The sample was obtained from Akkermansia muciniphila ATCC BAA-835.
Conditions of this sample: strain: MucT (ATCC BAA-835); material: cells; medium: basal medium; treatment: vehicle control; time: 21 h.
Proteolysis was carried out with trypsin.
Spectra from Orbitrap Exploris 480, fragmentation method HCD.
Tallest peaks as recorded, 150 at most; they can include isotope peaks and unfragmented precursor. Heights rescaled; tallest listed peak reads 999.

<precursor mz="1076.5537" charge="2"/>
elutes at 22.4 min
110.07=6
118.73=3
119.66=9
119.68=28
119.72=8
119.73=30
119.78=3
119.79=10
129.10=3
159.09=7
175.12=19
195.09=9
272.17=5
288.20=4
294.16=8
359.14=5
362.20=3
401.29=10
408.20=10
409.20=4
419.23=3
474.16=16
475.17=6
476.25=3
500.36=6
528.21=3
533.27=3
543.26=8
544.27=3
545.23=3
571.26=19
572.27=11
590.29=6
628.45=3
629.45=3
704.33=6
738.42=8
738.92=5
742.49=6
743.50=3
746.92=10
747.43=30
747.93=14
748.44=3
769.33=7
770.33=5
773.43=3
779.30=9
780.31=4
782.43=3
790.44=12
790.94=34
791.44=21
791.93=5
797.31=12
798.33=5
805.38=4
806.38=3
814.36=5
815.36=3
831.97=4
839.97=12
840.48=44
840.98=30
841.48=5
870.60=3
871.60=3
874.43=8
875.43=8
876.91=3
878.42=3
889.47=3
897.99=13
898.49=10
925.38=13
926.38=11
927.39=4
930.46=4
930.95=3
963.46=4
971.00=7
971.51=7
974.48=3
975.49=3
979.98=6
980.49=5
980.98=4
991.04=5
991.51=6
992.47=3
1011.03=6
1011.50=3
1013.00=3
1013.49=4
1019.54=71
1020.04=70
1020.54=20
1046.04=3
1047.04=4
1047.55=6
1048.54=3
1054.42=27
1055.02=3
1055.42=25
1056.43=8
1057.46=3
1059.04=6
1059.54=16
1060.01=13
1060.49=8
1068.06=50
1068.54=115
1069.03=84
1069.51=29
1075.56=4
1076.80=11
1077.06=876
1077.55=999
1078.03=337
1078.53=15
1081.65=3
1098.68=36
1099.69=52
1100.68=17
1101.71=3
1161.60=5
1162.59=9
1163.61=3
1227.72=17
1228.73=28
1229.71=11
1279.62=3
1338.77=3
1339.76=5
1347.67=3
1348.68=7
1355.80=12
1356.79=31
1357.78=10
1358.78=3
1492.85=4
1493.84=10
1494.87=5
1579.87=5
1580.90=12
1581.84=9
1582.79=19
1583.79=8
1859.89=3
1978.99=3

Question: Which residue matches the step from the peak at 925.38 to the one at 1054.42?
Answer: The spacing comes out at 129.04. That corresponds to glutamate (E), residue mass 129.04.

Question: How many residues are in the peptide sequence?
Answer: It contains 18 residues.

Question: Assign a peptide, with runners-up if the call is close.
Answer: DGWDVSHQEPMKNKVLLR
Match confidence: 0.99

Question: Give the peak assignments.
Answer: 1098.68 -> y9, 1054.42 -> b9, 1055.42 -> b9 iso1, 175.12 -> y1, 1227.72 -> y10, 474.16 -> b4, 925.38 -> b8, 839.97 -> y14^2, 790.44 -> y13^2, 797.31 -> b7, 1355.80 -> y11, 926.38 -> b8 iso1, 746.92 -> y12^2, 401.29 -> y3, 779.30 -> b7-H2O, 738.42 -> y12-NH3^2, 1056.43 -> b9 iso2, 159.09 -> immonium W, 769.33 -> a7, 742.49 -> y6, 500.36 -> y4, 110.07 -> immonium H, 475.17 -> b4 iso1, 359.14 -> b3, 1339.76 -> y11-NH3 iso1, 738.92 -> y12-NH3^2 iso1, 770.33 -> a7 iso1, 1579.87 -> y13, 1492.85 -> y12, 288.20 -> y2, 927.39 -> b8 iso2, 780.31 -> b7-H2O iso1, 870.60 -> y7, 1338.77 -> y11-NH3, 743.50 -> y6 iso1, 628.45 -> y5, 871.60 -> y7 iso1, 1081.65 -> y9-NH3, 629.45 -> y5 iso1
Likely also present: GHVNYPHWSTVGLNGGGGGTGK (2+), giving 195.09 -> b2, 294.16 -> b3, 362.20 -> y4, 408.20 -> b4, 419.23 -> y5, 476.25 -> y6, 533.27 -> y7, 571.26 -> b5, 590.29 -> y8, 704.33 -> y9, 805.38 -> b7, 1347.67 -> y15